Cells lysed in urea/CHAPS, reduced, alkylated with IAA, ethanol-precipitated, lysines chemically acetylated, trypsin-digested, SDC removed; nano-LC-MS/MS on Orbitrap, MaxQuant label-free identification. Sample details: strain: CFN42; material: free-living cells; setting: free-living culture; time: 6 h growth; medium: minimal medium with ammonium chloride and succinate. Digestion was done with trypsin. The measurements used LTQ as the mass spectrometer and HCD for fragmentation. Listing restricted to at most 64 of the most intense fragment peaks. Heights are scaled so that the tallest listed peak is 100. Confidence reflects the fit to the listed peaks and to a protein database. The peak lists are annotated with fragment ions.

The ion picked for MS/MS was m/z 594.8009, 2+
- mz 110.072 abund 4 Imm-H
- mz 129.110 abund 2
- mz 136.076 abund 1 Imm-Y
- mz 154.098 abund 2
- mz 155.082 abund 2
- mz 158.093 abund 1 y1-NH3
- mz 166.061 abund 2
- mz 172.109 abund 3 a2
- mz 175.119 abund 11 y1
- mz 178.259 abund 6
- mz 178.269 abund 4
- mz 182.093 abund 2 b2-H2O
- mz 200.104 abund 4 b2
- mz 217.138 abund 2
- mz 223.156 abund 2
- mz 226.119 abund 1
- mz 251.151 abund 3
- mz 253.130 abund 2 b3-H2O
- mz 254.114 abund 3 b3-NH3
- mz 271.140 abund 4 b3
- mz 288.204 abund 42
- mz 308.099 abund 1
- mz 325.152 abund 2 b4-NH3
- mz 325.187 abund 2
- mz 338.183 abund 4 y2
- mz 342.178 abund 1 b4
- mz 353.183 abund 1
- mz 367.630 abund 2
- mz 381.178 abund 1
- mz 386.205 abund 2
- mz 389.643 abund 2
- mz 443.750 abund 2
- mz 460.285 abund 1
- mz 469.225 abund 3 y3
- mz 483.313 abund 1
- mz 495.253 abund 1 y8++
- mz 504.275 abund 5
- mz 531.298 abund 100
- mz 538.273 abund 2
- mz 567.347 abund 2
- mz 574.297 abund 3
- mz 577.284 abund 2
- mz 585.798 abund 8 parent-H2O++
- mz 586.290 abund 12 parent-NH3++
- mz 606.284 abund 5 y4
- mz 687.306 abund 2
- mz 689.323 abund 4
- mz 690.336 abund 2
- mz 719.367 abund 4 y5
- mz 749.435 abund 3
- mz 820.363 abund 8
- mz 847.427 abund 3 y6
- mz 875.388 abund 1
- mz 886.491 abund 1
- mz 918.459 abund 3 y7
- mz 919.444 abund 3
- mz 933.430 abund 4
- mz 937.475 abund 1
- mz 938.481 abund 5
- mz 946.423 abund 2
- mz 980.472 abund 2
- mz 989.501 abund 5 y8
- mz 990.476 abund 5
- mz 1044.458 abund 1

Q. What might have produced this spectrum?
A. QAAAQLHMYR
Certainty: 99%
Close rivals: none close

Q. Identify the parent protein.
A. Hypothetical conserved protein (RHE_CH03772, Q2K3R5), residues 396 to 405.

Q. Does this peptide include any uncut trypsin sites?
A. Zero missed sites.

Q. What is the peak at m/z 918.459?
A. The ion y7 gives the peak at m/z 918.459; it corresponds to the last 7 residues (AQLHMYR), charge 1+.

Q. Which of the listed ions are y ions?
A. y1, y2, y3, y4, y5, y6, y7 and y8.